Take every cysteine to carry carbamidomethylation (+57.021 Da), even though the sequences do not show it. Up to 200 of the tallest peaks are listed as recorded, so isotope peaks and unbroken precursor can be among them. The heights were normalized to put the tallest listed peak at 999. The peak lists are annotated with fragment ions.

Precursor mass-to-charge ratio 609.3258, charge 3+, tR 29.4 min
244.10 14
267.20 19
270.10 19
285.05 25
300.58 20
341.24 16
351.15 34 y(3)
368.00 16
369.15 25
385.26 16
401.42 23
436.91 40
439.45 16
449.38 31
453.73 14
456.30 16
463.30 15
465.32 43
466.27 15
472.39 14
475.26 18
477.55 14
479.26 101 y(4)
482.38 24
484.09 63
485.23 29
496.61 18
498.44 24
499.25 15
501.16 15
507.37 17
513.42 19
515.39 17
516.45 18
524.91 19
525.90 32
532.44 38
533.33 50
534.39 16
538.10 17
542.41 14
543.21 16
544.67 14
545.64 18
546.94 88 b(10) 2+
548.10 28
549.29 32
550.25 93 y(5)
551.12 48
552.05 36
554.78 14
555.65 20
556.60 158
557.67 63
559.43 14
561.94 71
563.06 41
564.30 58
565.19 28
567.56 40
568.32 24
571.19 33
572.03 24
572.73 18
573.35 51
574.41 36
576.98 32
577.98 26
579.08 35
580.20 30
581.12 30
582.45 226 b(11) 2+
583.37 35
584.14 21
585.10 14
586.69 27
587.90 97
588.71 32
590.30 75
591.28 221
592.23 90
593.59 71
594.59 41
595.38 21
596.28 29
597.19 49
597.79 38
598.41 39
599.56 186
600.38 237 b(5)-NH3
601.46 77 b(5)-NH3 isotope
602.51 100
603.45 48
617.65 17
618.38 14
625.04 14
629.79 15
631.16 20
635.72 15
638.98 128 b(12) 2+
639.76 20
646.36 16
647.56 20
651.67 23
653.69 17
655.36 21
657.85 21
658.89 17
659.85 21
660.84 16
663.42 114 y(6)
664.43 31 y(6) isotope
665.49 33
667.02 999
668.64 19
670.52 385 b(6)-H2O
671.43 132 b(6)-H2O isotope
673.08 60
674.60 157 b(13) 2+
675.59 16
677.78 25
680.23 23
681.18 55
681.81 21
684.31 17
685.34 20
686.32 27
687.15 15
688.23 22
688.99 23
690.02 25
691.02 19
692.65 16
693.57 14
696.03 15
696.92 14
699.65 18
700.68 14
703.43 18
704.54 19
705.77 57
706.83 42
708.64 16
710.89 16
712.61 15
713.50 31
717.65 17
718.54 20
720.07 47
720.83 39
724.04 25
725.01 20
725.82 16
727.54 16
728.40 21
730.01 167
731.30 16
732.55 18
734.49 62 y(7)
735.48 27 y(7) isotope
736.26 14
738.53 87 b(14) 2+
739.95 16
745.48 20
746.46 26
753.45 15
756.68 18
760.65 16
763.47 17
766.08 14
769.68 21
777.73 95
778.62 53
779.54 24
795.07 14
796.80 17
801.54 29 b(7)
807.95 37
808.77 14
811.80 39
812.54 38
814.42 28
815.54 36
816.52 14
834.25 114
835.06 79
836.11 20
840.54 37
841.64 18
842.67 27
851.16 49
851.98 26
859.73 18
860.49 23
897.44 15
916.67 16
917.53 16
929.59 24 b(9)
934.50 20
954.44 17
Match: RPYTVAIAGYALAQM(+15.99)GK
Certainty: confident, 99%
PTMs: oxidation on M15
Theoretical neutral mass: 1824.9556 Da
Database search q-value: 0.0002
Protein's organism: Equus caballus
Precursor neutral mass: 1824.956 Da

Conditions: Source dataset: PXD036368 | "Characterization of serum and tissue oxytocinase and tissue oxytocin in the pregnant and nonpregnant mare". Species of origin: Equus caballus. Cleaved with trypsin. The spectra were recorded on Orbitrap Fusion. Fragment m/z values are accurate only to about 0.5.